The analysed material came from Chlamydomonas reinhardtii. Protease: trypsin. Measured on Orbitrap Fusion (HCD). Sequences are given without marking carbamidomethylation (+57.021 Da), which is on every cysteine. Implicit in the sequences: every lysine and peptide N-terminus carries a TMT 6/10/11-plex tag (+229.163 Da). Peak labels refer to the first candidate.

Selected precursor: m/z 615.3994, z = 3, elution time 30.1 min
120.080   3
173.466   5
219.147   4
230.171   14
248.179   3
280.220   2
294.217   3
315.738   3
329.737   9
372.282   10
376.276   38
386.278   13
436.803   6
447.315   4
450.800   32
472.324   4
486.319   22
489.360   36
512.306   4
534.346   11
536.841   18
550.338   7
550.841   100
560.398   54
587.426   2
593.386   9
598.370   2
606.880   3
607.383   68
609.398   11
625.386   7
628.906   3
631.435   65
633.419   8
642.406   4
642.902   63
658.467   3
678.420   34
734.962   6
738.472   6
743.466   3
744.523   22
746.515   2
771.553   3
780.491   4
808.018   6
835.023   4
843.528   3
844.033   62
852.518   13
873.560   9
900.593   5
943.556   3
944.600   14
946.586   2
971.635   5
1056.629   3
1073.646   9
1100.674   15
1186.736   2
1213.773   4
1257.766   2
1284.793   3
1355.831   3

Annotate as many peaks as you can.
y1 (376.28) | y2 (489.36) | y3 (560.40) | y4 (631.44) | y5 (744.52) | y6 (873.56) | y7 (944.60) | y8 (1073.65) | y9 (1186.74) | y10 (1257.77) | b1 (587.43) | b1^2+ (294.22) | b2 (658.47) | b2^2+ (329.74) | b3 (771.55) | b3^2+ (386.28) | b4 (900.59) | b4^2+ (450.80) | b5 (971.64) | b5^2+ (486.32) | b6 (1100.67) | b6^2+ (550.84) | b7^2+ (607.38) | b8 (1284.79) | b8^2+ (642.90) | b9 (1355.83) | b9^2+ (678.42) | b10^2+ (734.96) | p-H2O^3+ (609.40) | tag ion (230.17)

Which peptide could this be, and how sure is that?
KAIEAELAALK (confidence 0.99)

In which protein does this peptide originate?
Uncharacterized protein (CHLRE_10g417700v5, A8ID84), residues 142 to 152 (other genes whose proteins hold it: 1).

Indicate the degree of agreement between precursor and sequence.
m/z calculated: 615.3990. Resulting error: +0.7 ppm.

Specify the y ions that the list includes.
y1, y2, y3, y4, y5, y6, y7, y8, y9 and y10.

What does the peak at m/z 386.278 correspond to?
The peak at m/z 386.278 belongs to b3^2+, i.e. the first 3 residues (KAI), charge 2+.